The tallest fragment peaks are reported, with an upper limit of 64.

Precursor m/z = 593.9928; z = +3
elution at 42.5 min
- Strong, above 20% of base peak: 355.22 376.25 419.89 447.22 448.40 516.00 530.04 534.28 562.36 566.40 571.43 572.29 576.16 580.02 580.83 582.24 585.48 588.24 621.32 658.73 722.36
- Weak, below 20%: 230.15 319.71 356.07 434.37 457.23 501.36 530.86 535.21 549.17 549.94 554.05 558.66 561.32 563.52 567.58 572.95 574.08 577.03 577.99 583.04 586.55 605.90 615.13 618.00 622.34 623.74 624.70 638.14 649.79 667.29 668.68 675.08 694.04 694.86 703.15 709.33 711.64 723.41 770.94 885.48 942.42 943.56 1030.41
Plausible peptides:
1. (tmt)-VTAHAEGYTSSAK(tmt), secure, 99%
Molecular formula: C72[13C]8H128N18[15N]2O25 | Precursor error: -0.2 ppm | Bond coverage: 10 of 12 | Species: Mus musculus
Fragment assignments:
448.40  b7^2
530.04  b8^2
571.43  b9-18^2 or y9^2
722.36  y5
580.02  b9^2
588.24  precursor-18^3
621.32  y4
534.28  y3
419.89  b6^2
447.22  y2
355.22  b5^2
376.25  y1
723.41  y5+i
694.04  b12-18^2
535.21  y3+i
709.33  b5
319.71  b4^2
623.74  b10^2
885.48  y6
942.42  y7
501.36  b3

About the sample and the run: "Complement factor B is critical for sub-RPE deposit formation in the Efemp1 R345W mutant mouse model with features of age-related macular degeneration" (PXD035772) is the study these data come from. Source organism: Mus musculus. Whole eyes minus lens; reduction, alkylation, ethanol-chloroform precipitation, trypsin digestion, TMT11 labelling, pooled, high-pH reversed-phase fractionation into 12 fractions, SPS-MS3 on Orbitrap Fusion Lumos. Digestion enzyme: trypsin. The instrument in this experiment was Orbitrap Fusion Lumos; ions were fragmented by CID. Fragment tolerance: 0.5 m/z.